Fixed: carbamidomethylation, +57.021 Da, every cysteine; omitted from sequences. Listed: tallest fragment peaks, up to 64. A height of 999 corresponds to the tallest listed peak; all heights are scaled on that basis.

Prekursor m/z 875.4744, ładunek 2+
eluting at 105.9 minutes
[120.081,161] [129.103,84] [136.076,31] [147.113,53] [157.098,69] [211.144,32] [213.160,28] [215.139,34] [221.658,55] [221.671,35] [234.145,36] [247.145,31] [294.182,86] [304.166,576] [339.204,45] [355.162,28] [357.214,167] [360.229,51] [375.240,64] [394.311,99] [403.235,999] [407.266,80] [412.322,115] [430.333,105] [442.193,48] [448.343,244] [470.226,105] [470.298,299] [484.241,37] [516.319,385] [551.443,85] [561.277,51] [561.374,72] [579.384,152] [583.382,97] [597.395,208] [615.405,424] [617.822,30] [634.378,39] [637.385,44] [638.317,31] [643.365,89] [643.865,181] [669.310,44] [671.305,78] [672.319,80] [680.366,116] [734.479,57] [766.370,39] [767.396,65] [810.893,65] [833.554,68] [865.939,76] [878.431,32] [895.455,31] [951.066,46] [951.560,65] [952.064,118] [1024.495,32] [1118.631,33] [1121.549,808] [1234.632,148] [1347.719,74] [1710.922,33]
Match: (carb)-LFVLLPEQSPVSYSK
Certainty: almost certain, 99%
Modified residues: carbamylation on the N-terminus
Formula: C82H128N18O24
Theoretical neutral mass: 1748.9349 Da
Precursor error: -0.4 ppm
Bond coverage: 12 of 14
Protein's organism: Homo sapiens
Neutral mass: 1748.934 Da
Residues whose order the peaks leave open: P10-V11, S12-Y13
Ions assigned:
147.113 → y1
234.145 → y2
484.241 → y4
680.366 → y6
767.396 → y7
895.455 → y8
1024.495 → y9
1121.549 → y10
561.277 → y10²⁺
1234.632 → y11
617.822 → y11²⁺
1347.719 → y12
157.098 → b1
304.166 → b2
403.235 → b3
516.319 → b4
878.431 → y8-NH3
129.103 → a1
375.240 → a3
211.144 → int(LP)
213.160 → int(VL)
247.145 → int(FV)
355.162 → int(PEQ)
360.229 → int(FVL)
442.193 → int(PEQS)
638.317 → int(PEQSPV)
120.081 → Imm-F
136.076 → Imm-Y

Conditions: Source species: Homo sapiens. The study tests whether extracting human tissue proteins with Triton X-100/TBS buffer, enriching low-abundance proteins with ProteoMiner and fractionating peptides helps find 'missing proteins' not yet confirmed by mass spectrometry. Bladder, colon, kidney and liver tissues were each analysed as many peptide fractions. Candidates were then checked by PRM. Sample conditions: material: bladder tissue; method: LC-MS/MS, Q Exactive HF. Digestion enzyme: trypsin. Frag. method: HCD.